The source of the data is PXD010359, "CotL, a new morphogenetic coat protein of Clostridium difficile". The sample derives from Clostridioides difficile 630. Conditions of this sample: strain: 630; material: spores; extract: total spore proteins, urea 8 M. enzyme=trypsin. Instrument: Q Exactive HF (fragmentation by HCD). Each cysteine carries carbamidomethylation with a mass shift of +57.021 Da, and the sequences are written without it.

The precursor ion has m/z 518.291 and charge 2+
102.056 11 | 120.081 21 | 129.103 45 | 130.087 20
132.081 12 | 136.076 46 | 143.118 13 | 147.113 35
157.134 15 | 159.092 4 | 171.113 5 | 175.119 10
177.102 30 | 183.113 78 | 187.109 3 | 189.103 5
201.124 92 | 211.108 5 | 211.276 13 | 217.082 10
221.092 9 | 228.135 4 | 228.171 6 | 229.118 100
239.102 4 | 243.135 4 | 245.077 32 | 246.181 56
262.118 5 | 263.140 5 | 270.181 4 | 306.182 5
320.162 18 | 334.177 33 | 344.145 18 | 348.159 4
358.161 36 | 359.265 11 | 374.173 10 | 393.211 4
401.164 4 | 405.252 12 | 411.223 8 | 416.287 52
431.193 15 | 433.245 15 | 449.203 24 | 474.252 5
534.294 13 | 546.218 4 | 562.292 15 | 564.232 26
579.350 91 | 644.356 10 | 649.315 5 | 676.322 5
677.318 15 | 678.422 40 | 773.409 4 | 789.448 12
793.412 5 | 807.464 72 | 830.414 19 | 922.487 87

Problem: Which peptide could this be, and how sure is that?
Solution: LDEVYGIVK
How sure: 99%
Also possible: none

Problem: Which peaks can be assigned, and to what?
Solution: 229.118: b2 | 201.124: a2 | 579.350: y5 | 922.487: y8 | 807.464: y7 | 246.181: y2 | 416.287: y4 | 136.076: immonium Y | 129.103: y1-H2O | 678.422: y6 | 358.161: b3 | 147.113: y1 | 334.177: int. YGI | 245.077: int. DE | 449.203: int. EVYG | 130.087: y1-NH3 | 344.145: int. DEV | 320.162: int. VYG | 677.318: b6 | 433.245: int. VYGI | 143.118: int. GI-CO | 789.448: y7-H2O | 359.265: y3 | 102.056: immonium E | 217.082: int. DE-CO | 221.092: int. YG | 228.171: y2-H2O | 211.108: b2-H2O | 649.315: a6 | 171.113: int. GI | 263.140: int. VY | 270.181: int. GIV

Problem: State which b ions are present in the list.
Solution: b2, b3 and b6.